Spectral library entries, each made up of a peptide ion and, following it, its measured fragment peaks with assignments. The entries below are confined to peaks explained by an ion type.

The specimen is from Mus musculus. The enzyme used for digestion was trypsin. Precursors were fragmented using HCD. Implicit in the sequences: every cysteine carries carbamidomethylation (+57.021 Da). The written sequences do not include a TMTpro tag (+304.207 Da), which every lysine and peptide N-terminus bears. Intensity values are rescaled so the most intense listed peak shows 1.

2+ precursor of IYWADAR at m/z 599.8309
136.076/0.011 [immonium Y]
158.093/0.055 [y1-NH3]
159.092/0.031 [immonium W]
175.119/0.136 [y1]
229.130/0.056 [y2-NH3]
246.156/1.000 [y2]
305.214/0.028 [tag ion]
344.157/0.018 [y3-NH3]
350.150/0.013 [int(YW)]
361.183/0.011 [y3]
373.151/0.011 [int(WAD)]
390.304/0.041 [a1]
418.299/0.136 [b1]
536.214/0.010 [int(YWAD)]
553.369/0.011 [a2]
581.363/0.106 [b2]
618.300/0.011 [y5]
739.448/0.021 [a3]
767.442/0.056 [b3]
781.363/0.067 [y6]
838.479/0.051 [b4]
953.506/0.509 [b5]
Confidence: firm, 99%

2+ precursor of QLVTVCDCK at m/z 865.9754
305.214/0.262 [tag ion]
405.278/0.184 [a1]
433.273/1.000 [b1]
451.320/0.253 [y1]
518.363/0.137 [a2]
546.358/0.716 [b2]
611.351/0.820 [y2]
617.430/0.133 [a3]
645.426/0.934 [b3]
726.379/0.264 [y3]
728.463/0.117 [b4-H2O]
746.473/0.533 [b4]
817.546/0.065 [a5]
827.531/0.236 [b5-H2O]
845.542/0.353 [b5]
856.973/0.109 [precursor-H2O 2+]
857.464/0.134 [precursor-NH3 2+]
886.409/0.828 [y4]
977.577/0.037 [a6]
985.477/0.390 [y5]
1005.574/0.142 [b6]
1068.513/0.044 [y6-H2O]
1086.525/0.943 [y6]
1120.599/0.477 [b7]
1185.593/0.433 [y7]
1252.630/0.032 [a8]
1280.633/0.089 [b8]
1298.679/0.502 [y8]
Confidence: firm, 99%

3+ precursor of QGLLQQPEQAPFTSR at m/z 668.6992
175.119/0.039 [y1]
199.108/0.081 [int(PE-CO)]
227.103/0.100 [int(PE)]
242.150/0.122 [int(LQ)]
257.125/0.068 [int(QQ)]
305.214/0.055 [tag ion]
355.161/0.128 [int(QPE)]
426.198/0.041 [int(PEQA)]
433.274/0.100 [b1]
490.295/0.327 [b2]
516.759/0.080 [y9 2+]
571.783/0.064 [y10-H2O 2+]
575.384/0.142 [a3]
603.379/0.836 [b3]
607.320/0.346 [y5]
678.357/0.204 [y6]
716.463/0.514 [b4]
789.391/0.040 [y7-NH3]
806.416/0.208 [y7]
844.522/0.266 [b5]
935.459/0.099 [y8]
972.581/0.183 [b6]
1015.490/0.038 [y9-NH3]
1032.511/1.000 [y9]
1143.543/0.069 [y10-NH3]
1160.571/0.074 [y10]
Confidence: firm, 99%

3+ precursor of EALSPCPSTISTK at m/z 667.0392
157.097/0.056 [int(SP-CO)]
167.082/0.100 [int(SP-H2O)]
185.092/0.045 [int(SP)]
230.096/0.205 [int(PC-CO)]
258.091/0.301 [int(PC)]
268.129/0.203 [int(PST-H2O)]
286.140/0.056 [int(PST)]
305.215/0.025 [tag ion]
434.258/0.116 [b1]
442.176/0.025 [int(SPCP)]
451.320/0.289 [y1]
505.295/0.146 [b2]
519.313/0.081 [y7 2+]
534.358/0.023 [y2-H2O]
552.369/0.295 [y2]
590.383/0.023 [a3]
618.379/0.346 [b3]
621.389/0.050 [y3-H2O]
639.400/0.905 [y3]
647.854/0.027 [y9 2+]
677.416/0.041 [a4]
687.400/0.255 [b4-H2O]
705.411/1.000 [b4]
752.484/0.238 [y4]
853.531/0.101 [y5]
934.499/0.091 [a6]
940.563/0.052 [y6]
944.482/0.026 [b6-H2O]
962.494/0.633 [b6]
1037.617/0.171 [y7]
1146.578/0.024 [b8]
1229.618/0.064 [b9-H2O]
Confidence: firm, 99%

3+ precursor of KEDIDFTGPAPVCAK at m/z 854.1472
120.081/0.037 [immonium F]
169.097/0.036 [int(PA)]
169.134/0.165 [int(PV-CO)]
197.129/0.085 [int(PV)]
305.214/0.066 [tag ion]
341.698/0.041 [y3 2+]
357.160/0.058 [int(PVC)]
439.758/0.320 [y5 2+]
451.320/0.297 [y1]
491.297/0.279 [b3 2+]
522.357/0.301 [y2]
523.803/0.058 [y7 2+]
547.839/0.069 [b4 2+]
552.314/0.081 [y8 2+]
605.353/0.582 [b5 2+]
678.887/0.219 [b6 2+]
682.388/0.656 [y3]
720.407/0.060 [b7-H2O 2+]
729.411/0.244 [b7 2+]
737.518/0.062 [b1]
748.916/0.109 [b8-H2O 2+]
757.921/0.424 [b8 2+]
781.456/0.128 [y4]
806.449/0.140 [b9 2+]
841.966/0.476 [b10 2+]
848.480/0.057 [precursor-NH3 3+]
878.509/1.000 [y5]
940.026/0.050 [b12 2+]
940.529/0.066 [b12 2+ M+1]
949.548/0.097 [y6]
981.587/0.093 [b3]
1046.599/0.184 [y7]
1094.673/0.047 [b4]
1103.621/0.255 [y8]
1204.667/0.086 [y9]
1209.697/0.168 [b5]
1351.738/0.104 [y10]
1356.773/0.080 [b6]
1439.803/0.038 [b7-H2O]
1457.816/0.096 [b7]
1514.840/0.126 [b8]
1579.858/0.036 [y12]
1580.852/0.039 [y12 M+1]
1654.939/0.043 [a10]
1682.925/0.131 [b10]
Confidence: firm, 99%